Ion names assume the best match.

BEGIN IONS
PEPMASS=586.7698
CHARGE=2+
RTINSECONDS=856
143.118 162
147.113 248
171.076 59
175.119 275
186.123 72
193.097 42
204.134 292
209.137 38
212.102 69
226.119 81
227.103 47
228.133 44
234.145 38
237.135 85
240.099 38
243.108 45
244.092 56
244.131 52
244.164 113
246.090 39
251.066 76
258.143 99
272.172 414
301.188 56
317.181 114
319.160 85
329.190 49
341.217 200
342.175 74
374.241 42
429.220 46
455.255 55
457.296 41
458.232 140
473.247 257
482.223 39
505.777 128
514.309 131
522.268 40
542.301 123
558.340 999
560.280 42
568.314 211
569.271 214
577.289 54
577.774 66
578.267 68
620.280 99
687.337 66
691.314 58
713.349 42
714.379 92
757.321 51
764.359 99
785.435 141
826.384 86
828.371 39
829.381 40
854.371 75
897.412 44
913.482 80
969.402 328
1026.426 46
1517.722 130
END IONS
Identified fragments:
y1 147.11
y2 204.13
y3 319.16
y4 482.22
b5 620.28
b6 691.31
b7 854.37
b8 969.40
b9 1026.43
y2-18 186.12
a2 193.10
a7 826.38
Match: GYRQDAYDGK, very high, 99%
Modifications: none
Elemental formula: C50H73N15O18
Calculated monoisotopic mass: 1171.5258 Da
Mass error: -0.6 ppm
Intensity explained: 20%
Bonds covered: 5 of 9
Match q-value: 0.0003
Protein: HLA class I histocompatibility antigen, A alpha chain (HLA-A, P04439)
Residues: 136-145
Residues the ladder does not order: G1-D5

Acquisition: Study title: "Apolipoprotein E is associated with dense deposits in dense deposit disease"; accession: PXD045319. Species: Homo sapiens. The sample: material: laser-microdissected glomeruli (FFPE kidney biopsy); clinical group: C3 glomerulonephritis. Digestion: trypsin.